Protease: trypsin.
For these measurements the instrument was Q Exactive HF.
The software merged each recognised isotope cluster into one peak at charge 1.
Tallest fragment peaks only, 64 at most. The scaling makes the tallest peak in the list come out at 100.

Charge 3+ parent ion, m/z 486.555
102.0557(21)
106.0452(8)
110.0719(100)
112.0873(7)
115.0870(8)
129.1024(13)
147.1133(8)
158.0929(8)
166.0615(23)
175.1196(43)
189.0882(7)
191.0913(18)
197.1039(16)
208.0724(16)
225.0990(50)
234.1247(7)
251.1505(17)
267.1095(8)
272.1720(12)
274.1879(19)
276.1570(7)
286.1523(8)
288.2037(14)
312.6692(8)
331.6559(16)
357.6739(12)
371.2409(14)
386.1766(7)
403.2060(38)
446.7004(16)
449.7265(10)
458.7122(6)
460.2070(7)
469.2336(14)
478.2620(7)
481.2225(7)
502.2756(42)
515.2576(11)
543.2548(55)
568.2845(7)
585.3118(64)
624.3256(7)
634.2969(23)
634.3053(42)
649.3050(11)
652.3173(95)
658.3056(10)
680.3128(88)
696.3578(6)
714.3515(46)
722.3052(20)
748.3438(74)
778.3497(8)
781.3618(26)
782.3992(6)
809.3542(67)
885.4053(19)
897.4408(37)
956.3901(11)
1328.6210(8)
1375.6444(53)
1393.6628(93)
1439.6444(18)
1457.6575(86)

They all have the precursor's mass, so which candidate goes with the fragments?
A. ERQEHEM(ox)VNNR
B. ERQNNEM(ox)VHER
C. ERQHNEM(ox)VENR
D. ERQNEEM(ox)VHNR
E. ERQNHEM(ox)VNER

The answer is A.

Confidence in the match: 0.99
Fragment assignments: 102.06: a1; 110.07: imm H; 112.09: imm R-NH3; 158.09: y1-NH3; 175.12: y1; 286.15: b2; 331.66: b5-H2O^2; 386.18: y3-NH3; 403.21: y3; 502.28: y4; 515.26: a4; 543.25: b4; 585.31: y5-CH4SO; 649.31: y5; 652.32: a5; 680.31: b5; 714.35: y6-CH4SO; 778.35: y6; 781.36: a6; 809.35: b6; 956.39: b7; 1328.62: y10; 1457.66: precursor